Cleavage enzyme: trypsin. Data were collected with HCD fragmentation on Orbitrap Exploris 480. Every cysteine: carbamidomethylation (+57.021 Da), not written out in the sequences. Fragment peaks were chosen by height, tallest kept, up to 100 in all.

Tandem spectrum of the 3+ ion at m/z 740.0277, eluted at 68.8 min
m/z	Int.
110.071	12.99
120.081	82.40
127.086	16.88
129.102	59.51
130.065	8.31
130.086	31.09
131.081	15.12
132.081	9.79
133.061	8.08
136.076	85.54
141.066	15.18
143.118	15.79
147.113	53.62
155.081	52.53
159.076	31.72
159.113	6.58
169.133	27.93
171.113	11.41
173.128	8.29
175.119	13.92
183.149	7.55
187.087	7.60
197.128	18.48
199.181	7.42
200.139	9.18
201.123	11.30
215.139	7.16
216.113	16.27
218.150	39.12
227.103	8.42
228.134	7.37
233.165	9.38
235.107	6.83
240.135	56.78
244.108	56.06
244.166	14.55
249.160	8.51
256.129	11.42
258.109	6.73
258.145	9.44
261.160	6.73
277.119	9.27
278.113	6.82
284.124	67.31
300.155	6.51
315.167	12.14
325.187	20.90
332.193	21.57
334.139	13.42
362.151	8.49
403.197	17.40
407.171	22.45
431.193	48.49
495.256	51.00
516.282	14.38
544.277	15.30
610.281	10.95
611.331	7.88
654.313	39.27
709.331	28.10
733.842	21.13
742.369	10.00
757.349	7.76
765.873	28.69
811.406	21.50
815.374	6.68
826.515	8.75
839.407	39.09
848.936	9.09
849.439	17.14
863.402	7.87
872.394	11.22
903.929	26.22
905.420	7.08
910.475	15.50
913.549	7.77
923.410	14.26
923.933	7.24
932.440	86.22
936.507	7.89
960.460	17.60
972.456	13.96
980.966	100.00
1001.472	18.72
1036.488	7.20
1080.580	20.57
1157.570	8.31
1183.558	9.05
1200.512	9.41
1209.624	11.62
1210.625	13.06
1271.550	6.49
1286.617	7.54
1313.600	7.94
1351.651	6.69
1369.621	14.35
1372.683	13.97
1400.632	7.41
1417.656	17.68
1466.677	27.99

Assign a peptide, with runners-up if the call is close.
ASVPGEFIMERPFFDYNAK 0.99

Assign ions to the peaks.
147.113 (y1 +K), 218.150 (y2 +A), 332.193 (y3 +N), 495.256 (y4 +Y), 610.281 (y5 +D), 757.349 (y6 +F), 1001.472 (y8 +PF), 1157.570 (y9 +R), 1286.617 (y10 +E), 1417.656 (y11 +M), 709.331 (y11 2+), 765.873 (y12 2+ +I), 839.407 (y13 2+ +F), 903.929 (y14 2+ +E), 980.966 (y16 2+ +PG), 654.313 (y16 3+), 159.076 (b2 +AS), 258.145 (b3 +V), 1036.488 (b18 2+), 129.102 (y1-H2O), 130.086 (y1-NH3), 200.139 (y2-H2O), 201.123 (y2-NH3), 315.167 (y3-NH3), 1400.632 (y11-NH3), 923.933 (y15-NH3 2+), 972.456 (y16-NH3 2+), 141.066 (b2-H2O), 240.135 (b3-H2O), 131.081 (a2), 127.086 (internal-PG-CO), 155.081 (internal-PG), 169.133 (internal-VP-CO), 197.128 (internal-VP), 233.165 (internal-FI-CO), 261.160 (internal-FI), 277.119 (internal-EF), 278.113 (internal-YN), 284.124 (internal-PGE), 334.139 (internal-GEF), 431.193 (internal-PGEF), 544.277 (internal-PGEFI), 120.081 (imm. F), 136.076 (imm. Y)